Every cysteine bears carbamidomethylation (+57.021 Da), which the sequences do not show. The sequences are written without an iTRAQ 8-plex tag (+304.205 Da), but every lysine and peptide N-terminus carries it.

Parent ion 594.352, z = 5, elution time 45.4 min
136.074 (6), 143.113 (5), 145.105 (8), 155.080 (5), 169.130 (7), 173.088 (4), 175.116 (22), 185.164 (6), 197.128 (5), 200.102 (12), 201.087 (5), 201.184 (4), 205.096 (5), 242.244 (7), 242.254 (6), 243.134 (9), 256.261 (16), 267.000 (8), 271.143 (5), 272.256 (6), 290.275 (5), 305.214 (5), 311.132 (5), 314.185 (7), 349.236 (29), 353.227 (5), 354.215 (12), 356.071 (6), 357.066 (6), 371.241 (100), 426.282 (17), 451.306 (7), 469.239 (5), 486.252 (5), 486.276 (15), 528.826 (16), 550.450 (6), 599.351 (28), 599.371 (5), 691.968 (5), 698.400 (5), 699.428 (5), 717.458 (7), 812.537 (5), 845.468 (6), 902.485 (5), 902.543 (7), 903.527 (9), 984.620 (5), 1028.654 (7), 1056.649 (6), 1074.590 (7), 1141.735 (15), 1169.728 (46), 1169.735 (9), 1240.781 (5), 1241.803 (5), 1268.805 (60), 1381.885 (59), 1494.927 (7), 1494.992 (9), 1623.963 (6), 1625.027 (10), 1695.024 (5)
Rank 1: GVLRPGTALVLLEAQAATGFVIDPVR, probability 0.90
PTMs: only the fixed ones; Monoisotopic mass: 2966.7224 Da; Explained intensity: 63%; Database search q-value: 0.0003; Species: Felis catus
Peak identities:
136.074 6 ?
143.113 5 ?
145.105 8 ?
155.080 5 int PG
169.130 7 ?
173.088 4 ?
175.116 22 y1
185.164 6 ?
197.128 5 int PV
200.102 12 int AQ
201.087 5 int EA
201.184 4 ?
205.096 5 int GF
242.244 7 ?
242.254 6 ?
243.134 9 int LE
256.261 16 ?
267.000 8 ?
271.143 5 int AQA
272.256 6 ?
290.275 5 ?
305.214 5 cleaved tag
311.132 5 ?
314.185 7 ?
349.236 29 ?
353.227 5 y3-H2O
354.215 12 y3-NH3
356.071 6 ?
357.066 6 ?
371.241 100 y3
426.282 17 ?
451.306 7 ?
469.239 5 y4-NH3
486.252 5 ?
486.276 15 y4
528.826 16 b8++
550.450 6 ?
599.351 28 y5
599.371 5 ?
691.968 5 ?
698.400 5 ?
699.428 5 ?
717.458 7 ?
812.537 5 ?
845.468 6 ?
902.485 5 ?
902.543 7 ?
903.527 9 b15-NH3++
984.620 5 ?
1028.654 7 a8
1056.649 6 b8
1074.590 7 y10
1141.735 15 a9
1169.728 46 b9
1169.735 9 ?
1240.781 5 ?
1241.803 5 ?
1268.805 60 b10
1381.885 59 b11
1494.927 7 ?
1494.992 9 b12
1623.963 6 ?
1625.027 10 ?
1695.024 5 b14

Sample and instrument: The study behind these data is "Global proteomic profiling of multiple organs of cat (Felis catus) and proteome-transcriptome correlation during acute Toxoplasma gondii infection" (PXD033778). organism=Felis catus. Experimental condition: time: 7 days post-infection. For digestion, trypsin was used. Analysis was carried out on TripleTOF 5600.